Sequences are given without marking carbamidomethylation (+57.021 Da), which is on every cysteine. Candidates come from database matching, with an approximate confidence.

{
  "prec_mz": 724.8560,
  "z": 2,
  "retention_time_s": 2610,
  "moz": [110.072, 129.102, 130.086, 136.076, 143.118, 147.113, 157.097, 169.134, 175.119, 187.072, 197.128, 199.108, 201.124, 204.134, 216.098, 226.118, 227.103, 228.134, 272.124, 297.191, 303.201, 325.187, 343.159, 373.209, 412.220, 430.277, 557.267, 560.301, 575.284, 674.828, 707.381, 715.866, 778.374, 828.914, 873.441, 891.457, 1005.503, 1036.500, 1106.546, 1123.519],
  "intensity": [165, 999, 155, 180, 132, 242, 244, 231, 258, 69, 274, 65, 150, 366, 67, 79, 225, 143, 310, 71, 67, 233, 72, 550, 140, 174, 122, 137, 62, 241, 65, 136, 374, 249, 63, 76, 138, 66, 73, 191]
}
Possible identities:
1. GVDATNLSMGEAVGK | near certain
Monoisotopic mass: 1447.6977 Da | Explained intensity: 49% | Backbone bonds with an ion: 10 of 14 | Species: Myxococcus xanthus | Measured neutral mass: 1447.697 Da
Peaks accounted for: 129.10: a2+, 778.37: y8+, 204.13: y2+, 272.12: b3+, 157.10: b2+, 147.11: y1+, 130.09: y1-NH3+, 201.12: int LS, 228.13: int NL, 1005.50: y10+, 560.30: y6+, 891.46: y9+, 1106.55: y11+, 343.16: b4+, 187.07: int DA, 216.10: int TN, 303.20: y3+, 873.44: y9-H2O+

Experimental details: Biological source: Myxococcus xanthus DK 1622. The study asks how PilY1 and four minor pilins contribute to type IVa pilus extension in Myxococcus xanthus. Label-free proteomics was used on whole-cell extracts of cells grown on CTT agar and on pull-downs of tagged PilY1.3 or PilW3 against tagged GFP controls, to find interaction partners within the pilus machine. Sample details: strain: DK1622 derivative. The protein sample was treated with trypsin for digestion. The instrument was Q Exactive.